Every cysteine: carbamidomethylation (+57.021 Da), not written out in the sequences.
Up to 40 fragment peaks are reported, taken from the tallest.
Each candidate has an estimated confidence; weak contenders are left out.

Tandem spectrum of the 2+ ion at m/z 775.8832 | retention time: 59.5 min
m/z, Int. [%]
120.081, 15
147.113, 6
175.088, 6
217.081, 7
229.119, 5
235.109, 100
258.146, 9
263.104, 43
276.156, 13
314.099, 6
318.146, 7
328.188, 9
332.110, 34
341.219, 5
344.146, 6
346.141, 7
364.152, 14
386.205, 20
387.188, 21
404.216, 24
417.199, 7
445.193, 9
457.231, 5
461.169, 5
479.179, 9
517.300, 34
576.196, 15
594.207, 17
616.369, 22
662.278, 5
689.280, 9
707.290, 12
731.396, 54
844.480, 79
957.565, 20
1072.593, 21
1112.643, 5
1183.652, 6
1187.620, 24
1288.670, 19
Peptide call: DFTDDIIDVIQEK - 99%
PTMs: none
Formula: C68H107N15O26
Calculated monoisotopic mass: 1549.7512 Da
Mass error: +0.4 ppm
Bond coverage: 11 of 12
Organism: Homo sapiens
Observed mass: 1549.752 Da
Order taken from the database: D1-F2
What each peak is:
  235.109 a2
  844.480 y7
  731.396 y6
  263.104 b2
  332.110 internal-TDD
  517.300 y4
  1187.620 y10
  404.216 y3
  616.369 y5
  387.188 y3-NH3
  1072.593 y9
  957.565 y8
  386.205 y3-H2O
  1288.670 y11
  594.207 b5
  576.196 b5-H2O
  120.081 Imm-F
  364.152 b3
  276.156 y2
  707.290 b6
  328.188 internal-IDV
  479.179 b4
  258.146 y2-H2O
  689.280 b6-H2O
  445.193 internal-TDDI
  346.141 b3-H2O
  217.081 internal-TD
  147.113 y1
  344.146 internal-DDI
  314.099 internal-TDD-H2O
  229.119 internal-DI
  457.231 internal-DDII
  461.169 b4-H2O
  341.219 internal-VIQ

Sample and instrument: Taxonomy: Homo sapiens. MS/MS fragmentation: HCD.